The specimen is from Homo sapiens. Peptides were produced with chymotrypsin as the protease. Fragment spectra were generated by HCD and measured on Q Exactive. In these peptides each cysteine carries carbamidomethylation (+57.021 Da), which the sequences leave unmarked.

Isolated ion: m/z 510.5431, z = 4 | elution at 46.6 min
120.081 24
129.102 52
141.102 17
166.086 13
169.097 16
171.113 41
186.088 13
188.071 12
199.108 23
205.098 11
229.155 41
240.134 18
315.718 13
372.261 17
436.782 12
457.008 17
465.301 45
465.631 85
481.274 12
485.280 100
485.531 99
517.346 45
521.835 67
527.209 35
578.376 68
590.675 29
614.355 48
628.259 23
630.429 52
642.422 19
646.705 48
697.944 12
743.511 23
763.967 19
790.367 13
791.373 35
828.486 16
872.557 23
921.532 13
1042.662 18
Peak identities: y4+ = 517.346, y5+ +I = 630.429, y5++ = 315.718, y6+ +I = 743.511, y6++ = 372.261, y7+ +E = 872.557, y7++ = 436.782, y9+ +GI = 1042.662, y9++ = 521.835, y10++ +I = 578.376, y11++ +K = 642.422, y13++ +DQ = 763.967, y14++ +E = 828.486, y15+++ +N = 590.675, y16+++ +A = 614.355, y17+++ +P = 646.705, y17++++ = 485.280, b2+ +TP = 199.108, b6+ = 628.259, y12-NH3++ = 697.944, a2+ = 171.113, internal PA-CO = 141.102, internal PA = 169.097, internal AN = 186.088, internal PANED = 527.209, y17++++ isotope = 485.531
Top hit: TPANEDQKIGIEIIKRTL
Est. probability: 99%
Monoisotopic mass: 2038.1423 Da; Matched intensity: 70%; Bond coverage: 13 of 17; Protein match: 60 kDa heat shock protein, mitochondrial (HSPD1, P10809); Position in protein: 455-472; Order taken from the database: G10-I11, K15-L18